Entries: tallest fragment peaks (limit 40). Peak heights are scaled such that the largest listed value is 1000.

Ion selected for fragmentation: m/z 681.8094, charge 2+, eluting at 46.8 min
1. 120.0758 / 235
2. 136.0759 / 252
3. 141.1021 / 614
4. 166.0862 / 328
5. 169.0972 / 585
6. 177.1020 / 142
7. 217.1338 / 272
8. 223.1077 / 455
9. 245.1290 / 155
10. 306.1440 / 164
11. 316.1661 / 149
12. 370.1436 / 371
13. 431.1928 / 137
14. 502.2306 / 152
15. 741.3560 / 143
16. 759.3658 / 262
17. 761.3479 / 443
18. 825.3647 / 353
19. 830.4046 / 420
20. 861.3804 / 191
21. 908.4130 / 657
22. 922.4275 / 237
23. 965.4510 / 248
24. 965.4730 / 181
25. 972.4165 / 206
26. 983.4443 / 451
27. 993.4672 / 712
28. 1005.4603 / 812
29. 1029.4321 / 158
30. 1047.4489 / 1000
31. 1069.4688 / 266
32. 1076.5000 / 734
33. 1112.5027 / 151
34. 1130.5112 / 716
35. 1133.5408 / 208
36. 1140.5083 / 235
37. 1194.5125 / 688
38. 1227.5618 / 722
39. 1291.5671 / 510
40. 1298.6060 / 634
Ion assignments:
y1 +F 166.0862
y2 +G 223.1077
y3 +M(ox) 370.1436
y7 861.3804
y7^2 431.1928
y9 +GE 1047.4489
y10 +F 1194.5125
y11 +P 1291.5671
b2 +AP 169.0972
b3 +F 316.1661
b5 +GE 502.2306
b7 +KE 759.3658
b8 +A 830.4046
b9 +Y 993.4672
b10 +M(ox) 1140.5083
y3-64 306.1440
y8-18 972.4165
y9-64 983.4443
y9-18 1029.4321
y10-64 1130.5112
y11-64 1227.5618
b7-18 741.3560
b10-64 1076.5000
a2 141.1021
a9 965.4730
a10 1112.5027
PF-28 internal 217.1338
PF internal 245.1290
imm. Y 136.0759
Proposed peptides:
  APFGEKEAYM(ox)GF: near certain, 99%
PTMs: oxidation on M10
Elemental formula: C63H87N13O19S
Precursor error: +5.9 ppm
Intensity explained: 72%
Bonds covered: 9 of 11
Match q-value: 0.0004
Precursor neutral mass: 1361.604 Da

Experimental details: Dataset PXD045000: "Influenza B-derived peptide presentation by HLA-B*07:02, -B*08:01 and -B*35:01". The sample comes from Homo sapiens. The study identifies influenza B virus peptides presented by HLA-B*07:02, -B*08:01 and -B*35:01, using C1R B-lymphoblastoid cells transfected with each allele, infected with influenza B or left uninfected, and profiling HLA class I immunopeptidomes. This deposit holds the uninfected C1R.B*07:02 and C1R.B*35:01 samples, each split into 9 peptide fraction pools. Experimental condition: strain: C1R.B*35:01; material: B-lymphoblastoid cells; genotype: transfected with HLA-B*35:01; treatment: uninfected; extract: HLA class I peptides immunopurified with W6/32 antibody; fraction: pool 5. No protease step here; the peptides were measured undigested. Instrument = Q Exactive.